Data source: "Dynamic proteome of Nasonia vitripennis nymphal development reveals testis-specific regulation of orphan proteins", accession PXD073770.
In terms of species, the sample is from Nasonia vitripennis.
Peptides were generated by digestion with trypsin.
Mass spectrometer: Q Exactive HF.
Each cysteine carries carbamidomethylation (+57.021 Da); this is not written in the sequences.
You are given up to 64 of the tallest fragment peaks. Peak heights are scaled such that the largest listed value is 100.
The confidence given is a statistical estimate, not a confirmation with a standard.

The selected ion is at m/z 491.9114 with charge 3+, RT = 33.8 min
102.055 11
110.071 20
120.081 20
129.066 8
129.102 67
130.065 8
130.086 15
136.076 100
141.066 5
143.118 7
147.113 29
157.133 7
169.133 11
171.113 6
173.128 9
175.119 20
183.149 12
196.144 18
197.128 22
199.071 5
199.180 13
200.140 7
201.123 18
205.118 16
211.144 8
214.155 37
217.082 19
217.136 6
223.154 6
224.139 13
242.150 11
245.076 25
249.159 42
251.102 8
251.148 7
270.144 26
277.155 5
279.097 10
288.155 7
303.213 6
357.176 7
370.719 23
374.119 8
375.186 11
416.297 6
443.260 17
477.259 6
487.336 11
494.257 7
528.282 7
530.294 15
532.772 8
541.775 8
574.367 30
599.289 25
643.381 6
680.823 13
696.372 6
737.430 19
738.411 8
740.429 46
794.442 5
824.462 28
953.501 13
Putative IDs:
1. LYDEESYSAIRK (99%)
PTMs: none
Chemical formula: C65H100N16O23
Calculated monoisotopic mass: 1472.7147 Da
Precursor mass error: -1.6 ppm
Matched intensity: 45%
Bonds covered: 11 of 11
Source protein: Translocon-associated protein subunit delta (100115407, A0A7M7G9P2)
Protein's organism: Nasonia vitripennis
Stretches of unproven order: none
Assigned peaks:
* 102.055 = E immonium
* 129.102 = y1-18
* 130.086 = y1-17
* 136.076 = Y immonium
* 147.113 = y1
* 200.140 = y3-17^2
* 249.159 = a2
* 277.155 = b2
* 303.213 = y2
* 374.119 = int DEE
* 416.297 = y3
* 477.259 = y8^2
* 487.336 = y4
* 532.772 = y9-18^2
* 541.775 = y9^2
* 574.367 = y5
* 599.289 = y10^2
* 680.823 = y11^2
* 737.430 = y6
* 824.462 = y7
* 953.501 = y8
Probably co-isolated: QLPLSPAQK, charge 2, m/z 491.29; its peaks: b2 242.150, y4 443.260, y5 530.294, y6 643.381, y7 740.429